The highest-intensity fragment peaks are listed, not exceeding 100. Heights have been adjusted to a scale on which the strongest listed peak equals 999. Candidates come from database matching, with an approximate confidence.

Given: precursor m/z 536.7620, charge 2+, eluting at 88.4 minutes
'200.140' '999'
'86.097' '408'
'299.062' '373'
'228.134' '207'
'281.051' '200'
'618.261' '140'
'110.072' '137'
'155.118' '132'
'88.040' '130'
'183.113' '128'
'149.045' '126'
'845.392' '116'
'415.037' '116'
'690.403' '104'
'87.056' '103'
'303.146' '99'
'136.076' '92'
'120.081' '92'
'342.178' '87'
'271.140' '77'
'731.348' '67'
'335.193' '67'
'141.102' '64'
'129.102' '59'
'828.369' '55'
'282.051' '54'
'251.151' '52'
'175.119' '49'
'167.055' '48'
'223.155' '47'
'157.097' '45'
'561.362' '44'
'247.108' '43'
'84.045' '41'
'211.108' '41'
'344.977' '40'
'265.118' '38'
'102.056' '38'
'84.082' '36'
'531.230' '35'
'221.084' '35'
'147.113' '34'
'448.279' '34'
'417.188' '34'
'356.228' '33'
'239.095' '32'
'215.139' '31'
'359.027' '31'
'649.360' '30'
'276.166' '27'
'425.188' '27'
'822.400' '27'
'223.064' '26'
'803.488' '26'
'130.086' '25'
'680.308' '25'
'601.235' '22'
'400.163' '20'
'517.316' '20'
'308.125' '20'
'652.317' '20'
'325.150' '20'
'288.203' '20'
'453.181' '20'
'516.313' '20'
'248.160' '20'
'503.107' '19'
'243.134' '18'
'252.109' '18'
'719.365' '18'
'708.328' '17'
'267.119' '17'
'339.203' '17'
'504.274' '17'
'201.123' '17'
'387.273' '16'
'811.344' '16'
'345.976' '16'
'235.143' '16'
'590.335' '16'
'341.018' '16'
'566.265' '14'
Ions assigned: 200.140 is a2; 86.097 is imm. L/I; 228.134 is b2; 618.261 is y5; 110.072 is imm. H; 183.113 is LS-H2O internal; 845.392 is y7; 87.056 is a1; 303.146 is y2; 120.081 is imm. F; 342.178 is b3; 731.348 is y6; 828.369 is y7-NH3; 211.108 is b2-NH3; 531.230 is y4; 417.188 is y3; 601.235 is y5-NH3; 400.163 is y3-NH3; 325.150 is b3-NH3; 453.181 is SNNH internal; 252.109 is NH internal; 201.123 is LS internal
Sequences that fit:
  NINLSNNHF (0.50)
  NINISNNHF (0.50)
Measured neutral mass: 1071.509 Da
Likely also present: VGNIELISTK (2+), giving 147.113 is y1; 157.097 is b2; 248.160 is y2; 271.140 is b3; 335.193 is y3; 448.279 is y4; 561.362 is y5; 690.403 is y6; 803.488 is y7

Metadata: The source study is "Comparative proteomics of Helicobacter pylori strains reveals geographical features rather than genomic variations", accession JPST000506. Recorded for this sample: organism: Helicobacter pylori. Proteolytic enzyme: trypsin.